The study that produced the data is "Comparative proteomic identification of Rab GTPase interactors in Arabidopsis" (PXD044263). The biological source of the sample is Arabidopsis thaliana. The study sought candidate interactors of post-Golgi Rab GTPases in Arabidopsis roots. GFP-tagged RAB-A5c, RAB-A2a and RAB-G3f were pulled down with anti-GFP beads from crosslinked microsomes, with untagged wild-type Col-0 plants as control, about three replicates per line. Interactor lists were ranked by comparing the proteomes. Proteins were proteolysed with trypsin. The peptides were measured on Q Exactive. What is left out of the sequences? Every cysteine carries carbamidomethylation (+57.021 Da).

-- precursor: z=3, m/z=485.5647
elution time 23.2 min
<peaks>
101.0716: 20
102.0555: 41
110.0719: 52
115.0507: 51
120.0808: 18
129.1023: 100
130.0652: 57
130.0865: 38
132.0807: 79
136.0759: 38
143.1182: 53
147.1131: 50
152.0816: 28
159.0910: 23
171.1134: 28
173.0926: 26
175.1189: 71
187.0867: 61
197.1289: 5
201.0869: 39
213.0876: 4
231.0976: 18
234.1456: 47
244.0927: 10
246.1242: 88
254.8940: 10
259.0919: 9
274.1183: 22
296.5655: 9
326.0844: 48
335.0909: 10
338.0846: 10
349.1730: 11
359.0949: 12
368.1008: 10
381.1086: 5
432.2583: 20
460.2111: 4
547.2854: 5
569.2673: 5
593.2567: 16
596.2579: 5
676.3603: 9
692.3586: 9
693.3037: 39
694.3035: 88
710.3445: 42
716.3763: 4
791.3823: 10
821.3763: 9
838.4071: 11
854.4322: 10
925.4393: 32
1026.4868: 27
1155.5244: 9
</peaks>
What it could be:
1. VAEETSQYDREK - high
Mods: none
Calculated mass: 1453.6685 Da
Precursor error: +2.6 ppm
Explained intensity: 34%
Bonds covered: 9 of 11
Protein match: Sorting nexin 2A (SNX2A, Q8L5Z7)
Protein positions: 573-584
Species: Arabidopsis thaliana
Precursor neutral mass: 1453.672 Da
Order taken from the database: V1-A2, R10-E11
Peak annotations: 101.0716 [imm Q], 102.0555 [imm E], 129.1023 [y1-H2O], 130.0865 [y1-NH3], 136.0759 [imm Y], 143.1182 [a2], 147.1131 [y1], 171.1134 [b2], 432.2583 [y3], 547.2854 [y4], 569.2673 [y9-H2O++], 710.3445 [y5], 821.3763 [y6-NH3], 838.4071 [y6], 925.4393 [y7], 1026.4868 [y8], 1155.5244 [y9]